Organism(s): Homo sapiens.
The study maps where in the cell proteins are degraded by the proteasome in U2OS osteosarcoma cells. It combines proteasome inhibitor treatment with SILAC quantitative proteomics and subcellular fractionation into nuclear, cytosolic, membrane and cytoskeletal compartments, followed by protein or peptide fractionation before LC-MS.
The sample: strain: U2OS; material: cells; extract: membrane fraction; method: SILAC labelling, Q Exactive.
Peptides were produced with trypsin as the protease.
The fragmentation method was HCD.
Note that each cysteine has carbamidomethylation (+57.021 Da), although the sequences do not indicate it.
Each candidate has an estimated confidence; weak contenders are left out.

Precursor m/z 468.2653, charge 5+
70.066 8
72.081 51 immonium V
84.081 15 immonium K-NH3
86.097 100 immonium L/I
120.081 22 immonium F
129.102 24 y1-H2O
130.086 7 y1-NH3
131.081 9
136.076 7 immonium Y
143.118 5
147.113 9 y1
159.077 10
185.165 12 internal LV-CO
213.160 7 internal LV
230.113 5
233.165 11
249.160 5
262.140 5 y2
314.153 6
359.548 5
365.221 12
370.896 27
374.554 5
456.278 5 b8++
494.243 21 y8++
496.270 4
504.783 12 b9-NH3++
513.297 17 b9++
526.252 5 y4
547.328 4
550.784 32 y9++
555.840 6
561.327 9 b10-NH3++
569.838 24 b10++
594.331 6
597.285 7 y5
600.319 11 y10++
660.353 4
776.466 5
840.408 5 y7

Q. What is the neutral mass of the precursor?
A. 2336.290 Da, found by subtracting 1.00728 from the m/z and multiplying the difference by 5.

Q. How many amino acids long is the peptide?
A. 20 residues long.

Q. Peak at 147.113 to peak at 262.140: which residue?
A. The residue matching the gap of 115.027 is aspartate (D), residue mass 115.027.

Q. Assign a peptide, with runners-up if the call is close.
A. GKVRDKLNNLVLFDKATYDK
Conf.: secure

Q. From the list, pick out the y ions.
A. y1, y2, y4, y5, y7, y8, y9 and y10.

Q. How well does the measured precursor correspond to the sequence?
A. That is an error of +2.1 ppm, since the calculated m/z is 468.2643.

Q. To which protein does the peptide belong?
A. Small ribosomal subunit protein eS25 (RPS25, P62851), residues 38 to 57.

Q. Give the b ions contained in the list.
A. b8, b9 and b10.